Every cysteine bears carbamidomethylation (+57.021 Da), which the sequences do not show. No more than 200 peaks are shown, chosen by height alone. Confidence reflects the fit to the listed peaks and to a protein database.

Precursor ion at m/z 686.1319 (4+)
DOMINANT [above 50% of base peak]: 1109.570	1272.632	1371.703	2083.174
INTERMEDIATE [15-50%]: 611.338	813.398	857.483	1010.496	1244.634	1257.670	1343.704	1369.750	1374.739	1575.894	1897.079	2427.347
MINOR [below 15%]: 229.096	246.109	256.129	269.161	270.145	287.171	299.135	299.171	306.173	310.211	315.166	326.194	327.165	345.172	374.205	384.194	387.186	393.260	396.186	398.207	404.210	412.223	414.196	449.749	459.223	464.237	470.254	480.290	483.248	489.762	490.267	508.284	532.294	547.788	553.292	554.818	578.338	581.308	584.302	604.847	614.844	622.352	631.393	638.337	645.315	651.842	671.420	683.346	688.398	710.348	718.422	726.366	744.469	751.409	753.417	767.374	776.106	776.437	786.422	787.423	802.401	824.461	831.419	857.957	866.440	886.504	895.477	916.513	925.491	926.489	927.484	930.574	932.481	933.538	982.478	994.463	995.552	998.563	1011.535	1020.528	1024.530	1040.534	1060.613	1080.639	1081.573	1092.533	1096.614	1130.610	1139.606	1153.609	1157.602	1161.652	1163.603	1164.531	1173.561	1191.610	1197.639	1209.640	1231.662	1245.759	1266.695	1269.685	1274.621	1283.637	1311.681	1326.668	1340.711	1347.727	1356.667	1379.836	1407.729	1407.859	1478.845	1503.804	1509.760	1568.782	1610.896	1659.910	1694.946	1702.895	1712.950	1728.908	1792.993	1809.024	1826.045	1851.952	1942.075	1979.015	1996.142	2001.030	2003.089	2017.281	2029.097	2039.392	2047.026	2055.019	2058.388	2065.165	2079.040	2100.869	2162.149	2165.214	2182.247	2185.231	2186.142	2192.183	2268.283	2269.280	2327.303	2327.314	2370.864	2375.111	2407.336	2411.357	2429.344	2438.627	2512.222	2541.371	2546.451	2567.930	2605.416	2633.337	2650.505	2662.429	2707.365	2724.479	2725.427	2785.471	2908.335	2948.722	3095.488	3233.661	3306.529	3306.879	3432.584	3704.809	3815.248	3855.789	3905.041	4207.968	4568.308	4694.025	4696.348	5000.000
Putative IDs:
  ASGVTGSVSVALHPLVILNISDHWIR, confident, 99%
Calculated monoisotopic mass: 2740.5024 Da
Cleavages seen: 17 of 25
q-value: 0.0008
Protein: COP9 signalosome complex subunit 6 (Cops6, O88545)
Species: Mus musculus
Neutral mass: 2740.498 Da
Order taken from the database: A1-V4, G6-S7, L15-V16, H23-R26
Fragment annotation: 611.34 -> y4, 306.17 -> y4++, 726.37 -> y5 +D, 813.40 -> y6 +S, 926.49 -> y7 +I, 1040.53 -> y8 +N, 1153.61 -> y9 +L, 1266.70 -> y10 +I, 1478.85 -> y12 +LV, 1575.89 -> y13 +P, 1712.95 -> y14 +H, 1826.05 -> y15 +L, 1897.08 -> y16 +A, 1996.14 -> y17 +V, 2083.17 -> y18 +S, 2182.25 -> y19 +V, 776.11 -> y21+++ +GS, 2427.35 -> y22 +T, 315.17 -> b4, 1694.95 -> y14-H2O, 1809.02 -> y15-NH3, 2065.17 -> y18-H2O, 2165.21 -> y19-NH3, 398.21 -> b5-H2O, 1011.54 -> b12-H2O, 287.17 -> a4, 246.11 -> TGS internal, 310.21 -> PLV internal, 776.44 -> y21+++ isotope

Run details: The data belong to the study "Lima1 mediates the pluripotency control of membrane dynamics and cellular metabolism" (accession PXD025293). Species sampled: Mus musculus. Experimental condition: treatment: proximity-dependent biotinylation of Lima1 interactors; extract: anti-biotin antibody enrichment of biotinylated peptides. Peptides were generated by digestion with trypsin. The measurements were made on timsTOF Pro. Where isotope peaks gave a fragment's charge, it was converted to its singly charged m/z.